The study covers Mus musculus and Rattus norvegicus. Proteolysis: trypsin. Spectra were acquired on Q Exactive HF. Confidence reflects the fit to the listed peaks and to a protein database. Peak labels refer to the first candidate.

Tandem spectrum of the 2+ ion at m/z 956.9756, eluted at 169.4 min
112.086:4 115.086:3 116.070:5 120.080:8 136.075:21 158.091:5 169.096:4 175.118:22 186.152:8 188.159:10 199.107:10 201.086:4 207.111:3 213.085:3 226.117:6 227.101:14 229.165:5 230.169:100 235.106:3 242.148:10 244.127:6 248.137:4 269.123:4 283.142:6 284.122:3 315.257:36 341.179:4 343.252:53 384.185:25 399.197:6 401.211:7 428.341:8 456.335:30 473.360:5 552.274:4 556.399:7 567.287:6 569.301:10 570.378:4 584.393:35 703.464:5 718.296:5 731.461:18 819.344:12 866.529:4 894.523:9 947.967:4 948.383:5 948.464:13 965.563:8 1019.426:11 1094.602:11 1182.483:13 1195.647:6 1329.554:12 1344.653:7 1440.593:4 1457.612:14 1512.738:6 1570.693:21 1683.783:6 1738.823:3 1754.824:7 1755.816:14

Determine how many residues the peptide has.
Residues: 14.

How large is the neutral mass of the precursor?
1911.937 Da, which is the difference m/z − 1.00728 multiplied by 2.

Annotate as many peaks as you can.
175.118 y1
401.211 y3
569.301 y5
718.296 y6
819.344 y7
948.383 y8
1019.426 y9
1182.483 y10
1329.554 y11
1457.612 y12
1570.693 y13
343.252 b1
456.335 b2
584.393 b3
731.461 b4
894.523 b5
965.563 b6
1094.602 b7
1195.647 b8
1344.653 b9
1512.738 b11
1738.823 b13
158.091 y1-NH3
384.185 y3-NH3
552.274 y5-NH3
1440.593 y12-NH3
315.257 a1
428.341 a2
556.399 a3
703.464 a4
866.529 a5
947.967 precursor-H2O 2+
948.464 precursor-NH3 2+
169.096 internal PA
199.107 internal PE-CO
201.086 internal AE
207.111 internal YA-CO
227.101 internal PE
235.106 internal YA
242.148 internal LQ
112.086 immonium R-NH3
120.080 immonium F
136.075 immonium Y
230.169 whole tag

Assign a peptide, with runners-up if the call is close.
(+229.16)-LLQFYAETC(+45.99)PAPER - 0.99